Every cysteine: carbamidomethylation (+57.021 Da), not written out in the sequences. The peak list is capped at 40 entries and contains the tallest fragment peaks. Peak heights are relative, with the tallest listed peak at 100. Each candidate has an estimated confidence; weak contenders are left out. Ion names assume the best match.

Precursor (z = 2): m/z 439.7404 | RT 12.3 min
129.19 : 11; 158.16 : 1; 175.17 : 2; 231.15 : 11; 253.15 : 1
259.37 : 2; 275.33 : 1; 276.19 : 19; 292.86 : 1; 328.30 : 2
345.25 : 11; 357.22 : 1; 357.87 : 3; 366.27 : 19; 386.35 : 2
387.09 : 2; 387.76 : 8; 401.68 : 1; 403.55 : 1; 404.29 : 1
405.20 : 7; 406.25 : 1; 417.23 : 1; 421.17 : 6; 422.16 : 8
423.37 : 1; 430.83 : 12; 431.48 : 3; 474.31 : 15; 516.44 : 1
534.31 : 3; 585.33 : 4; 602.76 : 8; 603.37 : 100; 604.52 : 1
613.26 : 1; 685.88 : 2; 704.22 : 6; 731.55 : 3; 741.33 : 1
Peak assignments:
175.17	y1
276.19	b2
345.25	y3
366.27	y6 2+
405.20	b3
406.25	b3 M+1
430.83	prec-H2O 2+
474.31	y4
534.31	b4
585.33	y5-H2O
603.37	y5
604.52	y5 M+1
731.55	y6
Likeliest peptide: FKEEGIR
Estimated confidence: near certain
Theoretical neutral mass: 877.4658 Da; Mass error: +0.5 ppm; Share of listed intensity explained: 69%; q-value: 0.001; Residues whose order the peaks leave open: G5-I6

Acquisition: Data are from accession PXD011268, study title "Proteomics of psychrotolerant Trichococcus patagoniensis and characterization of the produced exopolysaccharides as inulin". The sample material stems from Trichococcus patagoniensis. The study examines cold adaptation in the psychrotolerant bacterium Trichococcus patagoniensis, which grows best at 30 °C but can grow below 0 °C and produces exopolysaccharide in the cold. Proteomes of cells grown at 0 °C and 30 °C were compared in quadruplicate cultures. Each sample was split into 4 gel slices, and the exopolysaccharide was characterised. Experimental condition: strain: DSM 18806T; material: cells; treatment: growth at 30 °C; extract: French press lysate, in-gel tryptic digest; fraction: gel slice b. Proteins were proteolysed with trypsin. MS/MS on LTQ Orbitrap, fragmentation by CID. Low-resolution MS/MS; allow 0.5 m/z on fragment masses.